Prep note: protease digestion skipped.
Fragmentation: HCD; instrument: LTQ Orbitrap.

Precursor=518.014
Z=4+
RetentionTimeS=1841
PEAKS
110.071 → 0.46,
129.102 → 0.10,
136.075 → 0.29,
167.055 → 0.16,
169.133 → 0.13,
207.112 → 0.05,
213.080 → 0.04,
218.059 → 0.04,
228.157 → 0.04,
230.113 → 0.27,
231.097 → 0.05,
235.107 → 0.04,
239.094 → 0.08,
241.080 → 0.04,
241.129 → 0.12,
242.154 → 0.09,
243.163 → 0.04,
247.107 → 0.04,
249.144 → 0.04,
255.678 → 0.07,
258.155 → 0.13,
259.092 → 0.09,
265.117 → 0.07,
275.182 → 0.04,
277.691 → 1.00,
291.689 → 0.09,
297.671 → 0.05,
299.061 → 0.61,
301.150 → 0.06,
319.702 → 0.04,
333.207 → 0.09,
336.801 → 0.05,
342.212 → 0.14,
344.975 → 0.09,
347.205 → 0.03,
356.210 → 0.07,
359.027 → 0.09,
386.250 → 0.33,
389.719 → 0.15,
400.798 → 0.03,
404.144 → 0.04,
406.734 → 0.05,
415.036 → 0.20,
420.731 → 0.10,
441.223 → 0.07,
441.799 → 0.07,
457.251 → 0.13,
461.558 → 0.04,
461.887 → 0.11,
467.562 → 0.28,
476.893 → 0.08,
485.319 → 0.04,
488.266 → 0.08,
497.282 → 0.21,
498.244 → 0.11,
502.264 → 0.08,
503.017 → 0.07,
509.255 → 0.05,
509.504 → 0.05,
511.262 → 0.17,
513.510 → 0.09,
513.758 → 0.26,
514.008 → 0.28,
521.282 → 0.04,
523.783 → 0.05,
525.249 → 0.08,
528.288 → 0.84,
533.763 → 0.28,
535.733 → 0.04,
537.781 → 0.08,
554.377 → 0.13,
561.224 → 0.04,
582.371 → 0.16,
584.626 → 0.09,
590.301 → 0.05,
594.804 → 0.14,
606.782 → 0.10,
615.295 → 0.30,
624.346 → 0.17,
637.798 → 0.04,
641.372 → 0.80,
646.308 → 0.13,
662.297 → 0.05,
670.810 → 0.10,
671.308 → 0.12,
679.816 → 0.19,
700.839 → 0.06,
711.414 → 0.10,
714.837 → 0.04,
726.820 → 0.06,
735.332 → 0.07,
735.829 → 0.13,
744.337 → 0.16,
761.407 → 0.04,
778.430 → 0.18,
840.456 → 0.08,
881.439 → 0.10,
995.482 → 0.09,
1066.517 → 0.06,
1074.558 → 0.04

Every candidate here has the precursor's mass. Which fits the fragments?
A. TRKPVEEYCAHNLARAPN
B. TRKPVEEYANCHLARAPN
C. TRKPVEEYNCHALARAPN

B, that is, TRKPVEEYANCHLARAPN. Series b and y, matched ions: 23 for A, 33 for B and 23 for C.

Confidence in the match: 0.99
Peak annotations: H immonium = 110.071 | Y immonium = 136.075 | int YA-28 = 207.112 | int NC = 218.059 | y2 = 230.113 | int EE-28 = 231.097 | int YA = 235.107 | int EE-18 = 241.080 | b2-17 = 241.129 | b4^2 = 242.154 | b2 = 258.155 | int EE = 259.092 | b5^2 = 291.689 | y3 = 301.150 | b6-18^2 = 347.205 | b6^2 = 356.210 | b3 = 386.250 | y7^2 = 389.719 | b7^2 = 420.731 | y8^2 = 441.223 | y4 = 457.251 | b12^3 = 476.893 | y9^2 = 498.244 | b8^2 = 502.264 | y5-17 = 511.262 | precursor-18^4 = 513.510 | precursor-17^4 = 513.758 | precursor-17^4 13C = 514.008 | y10-17^2 = 525.249 | y5 = 528.288 | y10^2 = 533.763 | b9^2 = 537.781 | a5 = 554.377 | b5 = 582.371 | b15^3 = 590.301 | b10^2 = 594.804 | y11-17^2 = 606.782 | y11^2 = 615.295 | y6-17 = 624.346 | b11-17^2 = 637.798 | y6 = 641.372 | b11^2 = 646.308 | y12-18^2 = 670.810 | y12-17^2 = 671.308 | y12^2 = 679.816 | b6 = 711.414 | b12^2 = 714.837 | y13-18^2 = 735.332 | y13-17^2 = 735.829 | y13^2 = 744.337 | y7-17 = 761.407 | y7 = 778.430 | b7 = 840.456 | y8 = 881.439 | y9 = 995.482 | y10 = 1066.517 | b9 = 1074.558